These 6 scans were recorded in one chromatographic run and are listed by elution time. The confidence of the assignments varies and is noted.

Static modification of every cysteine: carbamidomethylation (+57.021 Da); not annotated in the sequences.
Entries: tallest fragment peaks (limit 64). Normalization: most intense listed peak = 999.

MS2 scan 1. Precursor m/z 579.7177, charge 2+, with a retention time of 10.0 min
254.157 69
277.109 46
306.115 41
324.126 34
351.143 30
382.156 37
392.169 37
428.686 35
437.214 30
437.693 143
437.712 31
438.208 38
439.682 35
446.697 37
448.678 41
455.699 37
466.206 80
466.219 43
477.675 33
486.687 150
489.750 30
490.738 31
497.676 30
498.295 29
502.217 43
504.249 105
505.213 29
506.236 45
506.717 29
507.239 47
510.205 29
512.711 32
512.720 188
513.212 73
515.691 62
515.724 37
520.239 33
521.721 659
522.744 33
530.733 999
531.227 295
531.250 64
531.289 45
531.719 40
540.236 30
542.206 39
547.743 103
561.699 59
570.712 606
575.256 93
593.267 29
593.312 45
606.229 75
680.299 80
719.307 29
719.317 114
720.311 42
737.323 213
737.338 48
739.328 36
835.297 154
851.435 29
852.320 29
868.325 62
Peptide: EGHGSSS[Phospho]FDR
Reliability: 75%
Also possible: EGHGSS[Phospho]SFDR (confidence 15%); EGHGS[Phospho]SSFDR (confidence 5%)
Species: Homo sapiens
Ions assigned for the first candidate: 306.115: b3-H2O; 324.126: b3; 437.214: y3; 437.693: y8-H3PO4++; 466.206: y9-H3PO4++; 477.675: y8-H2O++; 486.687: y8++; 506.236: y4-H3PO4; 530.733: precursor-H3PO4++; 570.712: precursor-H2O++; 593.267: y5-H3PO4; 680.299: y6-H3PO4; 737.323: y7-H3PO4; 835.297: y7

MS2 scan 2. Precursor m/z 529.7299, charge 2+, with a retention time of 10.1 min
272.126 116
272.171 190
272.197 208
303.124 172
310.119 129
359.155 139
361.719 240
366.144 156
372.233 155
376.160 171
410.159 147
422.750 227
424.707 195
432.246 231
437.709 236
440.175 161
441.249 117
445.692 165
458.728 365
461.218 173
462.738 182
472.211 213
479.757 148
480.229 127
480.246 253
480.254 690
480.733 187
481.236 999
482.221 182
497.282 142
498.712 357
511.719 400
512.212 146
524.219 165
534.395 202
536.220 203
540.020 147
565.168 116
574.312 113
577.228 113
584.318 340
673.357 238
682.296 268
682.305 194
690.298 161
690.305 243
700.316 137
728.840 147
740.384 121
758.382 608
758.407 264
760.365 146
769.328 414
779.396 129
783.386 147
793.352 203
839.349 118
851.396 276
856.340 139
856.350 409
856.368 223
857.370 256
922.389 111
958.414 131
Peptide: TTSSSGVS[Phospho]PR
Reliability: 98%
Also possible: -
Backbone bonds with an ion: 4 of 9; Species: Homo sapiens
Ions assigned: 272.126: b3-H2O; 272.171: y2; 359.155: b4-H2O; 376.160: y7-H2O++; 480.733: precursor-H3PO4++; 497.282: y5-H3PO4; 584.318: y6-H3PO4; 682.296: y6; 758.382: y8-H3PO4; 769.328: y7; 856.350: y8

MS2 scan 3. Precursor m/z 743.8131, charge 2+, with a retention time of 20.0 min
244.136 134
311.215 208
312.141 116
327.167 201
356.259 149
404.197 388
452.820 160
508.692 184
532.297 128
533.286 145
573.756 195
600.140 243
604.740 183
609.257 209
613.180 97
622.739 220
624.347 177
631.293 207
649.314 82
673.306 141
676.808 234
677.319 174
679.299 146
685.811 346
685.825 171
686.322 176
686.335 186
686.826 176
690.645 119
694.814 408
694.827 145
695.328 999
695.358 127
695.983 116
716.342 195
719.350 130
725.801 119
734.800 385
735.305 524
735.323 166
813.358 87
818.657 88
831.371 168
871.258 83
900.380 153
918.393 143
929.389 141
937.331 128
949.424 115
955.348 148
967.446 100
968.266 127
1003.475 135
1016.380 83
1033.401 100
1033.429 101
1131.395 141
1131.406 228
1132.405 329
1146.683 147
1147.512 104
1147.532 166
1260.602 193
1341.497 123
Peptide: ELLDSDS[Phospho]DKPCK
Reliability: 90%
Also possible: ELLDS[Phospho]DSDKPCK (confidence 5%)
Backbone bonds with an ion: 6 of 11; Species: Homo sapiens
Ions assigned for the first candidate: 404.197: y3; 508.692: y8++; 532.297: y4; 573.756: y10-H3PO4++; 673.306: b6; 679.299: y11++; 694.827: precursor-H3PO4++; 716.342: y6-H3PO4; 734.800: precursor-H2O++; 735.305: precursor-NH3++; 831.371: y7-H3PO4; 918.393: y8-H3PO4; 937.331: b8-H2O; 1016.380: y8; 1033.429: y9-H3PO4; 1131.406: y9

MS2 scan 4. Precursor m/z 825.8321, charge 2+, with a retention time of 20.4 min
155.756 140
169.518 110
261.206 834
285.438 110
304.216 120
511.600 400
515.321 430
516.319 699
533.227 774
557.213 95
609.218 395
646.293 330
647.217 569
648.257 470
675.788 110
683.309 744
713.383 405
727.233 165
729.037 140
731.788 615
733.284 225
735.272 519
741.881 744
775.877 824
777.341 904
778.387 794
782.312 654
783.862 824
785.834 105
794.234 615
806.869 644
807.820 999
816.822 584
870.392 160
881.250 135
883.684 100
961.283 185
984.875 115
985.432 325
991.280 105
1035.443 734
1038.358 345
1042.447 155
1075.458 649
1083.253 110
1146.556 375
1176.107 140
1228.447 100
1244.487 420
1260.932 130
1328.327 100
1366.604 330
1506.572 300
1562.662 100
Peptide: STSMDSGSSES[Phospho]PASLK
Reliability: 75%
Also possible: STSMDSGSS[Phospho]ESPASLK (confidence 5%); STSMDSGS[Phospho]SESPASLK (confidence 5%)
Species: Homo sapiens
Ions assigned for the first candidate: 515.321: y5; 609.218: b6; 713.383: y7-H3PO4; 731.788: y14++; 735.272: b8-H2O; 782.312: y15++; 816.822: precursor-H2O++; 985.432: y9; 1038.358: b11-H3PO4; 1042.447: y10; 1244.487: y12

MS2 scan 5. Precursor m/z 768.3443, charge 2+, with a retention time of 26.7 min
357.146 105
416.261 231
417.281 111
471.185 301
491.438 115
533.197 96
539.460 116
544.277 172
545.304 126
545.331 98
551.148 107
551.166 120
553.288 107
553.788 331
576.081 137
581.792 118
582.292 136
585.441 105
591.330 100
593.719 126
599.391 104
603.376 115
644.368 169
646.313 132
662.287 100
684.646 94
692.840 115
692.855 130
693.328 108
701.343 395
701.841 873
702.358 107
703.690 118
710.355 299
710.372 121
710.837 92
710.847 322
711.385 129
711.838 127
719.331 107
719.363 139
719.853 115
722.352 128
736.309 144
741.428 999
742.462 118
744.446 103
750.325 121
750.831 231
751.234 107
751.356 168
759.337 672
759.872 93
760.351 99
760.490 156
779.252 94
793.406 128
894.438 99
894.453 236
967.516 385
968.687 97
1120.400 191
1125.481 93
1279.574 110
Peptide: QEGSS[Phospho]PEPVEGLAR
Reliability: 75%
Also possible: QEGS[Phospho]SPEPVEGLAR (confidence 15%)
Species: Homo sapiens
Ions assigned for the first candidate: 416.261: y4; 471.185: b5-H3PO4; 545.304: y5; 551.148: b5-H2O; 644.368: y6; 719.363: precursor-H3PO4++; 741.428: y7; 759.337: precursor-H2O++; 967.516: y9; 1120.400: b10

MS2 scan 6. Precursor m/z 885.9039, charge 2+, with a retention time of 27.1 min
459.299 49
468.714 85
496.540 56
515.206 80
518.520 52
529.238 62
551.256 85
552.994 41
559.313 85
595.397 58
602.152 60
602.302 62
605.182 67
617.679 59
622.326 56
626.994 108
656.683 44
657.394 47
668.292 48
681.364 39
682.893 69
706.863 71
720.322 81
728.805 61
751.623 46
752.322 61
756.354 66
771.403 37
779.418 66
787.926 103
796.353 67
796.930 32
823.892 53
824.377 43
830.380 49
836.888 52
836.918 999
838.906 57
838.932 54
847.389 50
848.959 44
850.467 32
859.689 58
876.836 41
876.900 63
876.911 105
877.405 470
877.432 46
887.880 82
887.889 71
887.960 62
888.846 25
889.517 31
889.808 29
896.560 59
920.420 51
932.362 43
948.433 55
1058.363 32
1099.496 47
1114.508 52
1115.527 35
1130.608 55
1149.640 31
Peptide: YPRPAS[Phospho]VPPS[Phospho]PSLSR
Reliability: 70%
Also possible: Y[Phospho]PRPASVPPS[Phospho]PSLSR (confidence 15%); none of these (confidence 15%)
Species: Homo sapiens
Ions assigned for the first candidate: 559.313: y5; 706.863: y13-H3PO4++; 752.322: b6; 836.918: precursor-H3PO4++; 850.467: b8-H3PO4; 876.900: precursor-H2O++; 877.405: precursor-NH3++; 920.420: y8; 948.433: b8; 1114.508: b10-H3PO4

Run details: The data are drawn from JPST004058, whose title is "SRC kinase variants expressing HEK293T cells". The biological material was derived from Homo sapiens. The sample was digested using trypsin.